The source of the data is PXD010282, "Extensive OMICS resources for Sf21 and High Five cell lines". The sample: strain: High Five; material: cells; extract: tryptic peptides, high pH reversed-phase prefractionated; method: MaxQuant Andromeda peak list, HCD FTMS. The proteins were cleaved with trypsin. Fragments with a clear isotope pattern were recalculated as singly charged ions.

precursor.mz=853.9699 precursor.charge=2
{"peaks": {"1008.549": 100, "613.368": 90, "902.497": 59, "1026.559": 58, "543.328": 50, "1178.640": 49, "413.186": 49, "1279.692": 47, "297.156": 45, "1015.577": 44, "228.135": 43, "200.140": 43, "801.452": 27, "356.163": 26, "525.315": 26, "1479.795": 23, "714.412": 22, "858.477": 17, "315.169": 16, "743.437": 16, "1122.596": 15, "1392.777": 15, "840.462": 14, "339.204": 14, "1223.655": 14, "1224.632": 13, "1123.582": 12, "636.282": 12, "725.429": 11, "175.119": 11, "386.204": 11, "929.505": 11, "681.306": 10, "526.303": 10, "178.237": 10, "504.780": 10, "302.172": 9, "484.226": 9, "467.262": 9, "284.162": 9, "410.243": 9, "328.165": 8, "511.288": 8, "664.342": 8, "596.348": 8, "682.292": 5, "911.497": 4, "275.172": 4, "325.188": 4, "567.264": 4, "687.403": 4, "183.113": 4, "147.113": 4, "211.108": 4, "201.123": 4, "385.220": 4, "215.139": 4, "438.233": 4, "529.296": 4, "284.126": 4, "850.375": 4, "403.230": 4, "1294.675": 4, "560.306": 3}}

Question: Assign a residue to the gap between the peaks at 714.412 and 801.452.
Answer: The interval measures 87.040 and matches serine (S), residue mass 87.032.

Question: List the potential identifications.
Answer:
1. NLSLTYLTSTPLQQK | 99%

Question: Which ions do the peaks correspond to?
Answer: y1 at 147.113 | y2 at 275.172 | y3 at 403.230 | y5 at 613.368 | y6 at 714.412 | y7 at 801.452 | y8 at 902.497 | y9 at 1015.577 | y10 at 1178.640 | y11 at 1279.692 | y12 at 1392.777 | y13 at 1479.795 | b2 at 228.135 | b3 at 315.169 | b5 at 529.296 | y3-H2O at 385.220 | y3-NH3 at 386.204 | y5-NH3 at 596.348 | b2-NH3 at 211.108 | b3-H2O at 297.156 | b4-H2O at 410.243 | b5-H2O at 511.288 | a2 at 200.140 | int LS-H2O at 183.113 | int LS at 201.123 | int LT at 215.139 | int SLT-H2O at 284.162 | int SLT at 302.172 | int PLQ at 339.204 | int PLQQ at 467.262